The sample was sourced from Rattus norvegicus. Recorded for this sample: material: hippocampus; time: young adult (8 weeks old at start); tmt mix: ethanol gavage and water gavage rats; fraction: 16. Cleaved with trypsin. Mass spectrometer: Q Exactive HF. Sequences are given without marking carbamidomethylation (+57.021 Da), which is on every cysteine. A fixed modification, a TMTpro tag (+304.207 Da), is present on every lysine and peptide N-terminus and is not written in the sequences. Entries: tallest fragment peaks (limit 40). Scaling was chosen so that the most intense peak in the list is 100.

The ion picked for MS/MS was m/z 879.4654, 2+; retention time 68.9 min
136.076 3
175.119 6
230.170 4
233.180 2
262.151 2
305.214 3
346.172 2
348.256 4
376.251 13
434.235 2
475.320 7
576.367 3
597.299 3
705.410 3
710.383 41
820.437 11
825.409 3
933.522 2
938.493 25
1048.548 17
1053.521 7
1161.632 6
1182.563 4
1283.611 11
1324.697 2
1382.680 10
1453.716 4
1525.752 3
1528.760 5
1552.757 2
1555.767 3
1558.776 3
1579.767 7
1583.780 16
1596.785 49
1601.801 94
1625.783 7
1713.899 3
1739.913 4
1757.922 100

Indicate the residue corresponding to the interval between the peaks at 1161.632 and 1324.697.
The peaks are 163.065 apart, matching tyrosine (Y) with residue mass 163.063.

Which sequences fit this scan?
AVTEDLDLYATSR (secure)

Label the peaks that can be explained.
136.076 is imm. Y; 175.119 is y_1; 262.151 is y_2; 305.214 is intact tag; 346.172 is y_3-17; 348.256 is a_1; 376.251 is b_1; 434.235 is y_4; 475.320 is b_2; 576.367 is b_3; 597.299 is y_5; 705.410 is b_4; 710.383 is y_6; 820.437 is b_5; 825.409 is y_7; 933.522 is b_6; 938.493 is y_8; 1048.548 is b_7; 1053.521 is y_9; 1161.632 is b_8; 1182.563 is y_10; 1283.611 is y_11; 1324.697 is b_9; 1382.680 is y_12; 1757.922 is prec

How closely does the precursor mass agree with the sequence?
m/z calculated: 879.4657. Resulting error: -0.3 ppm.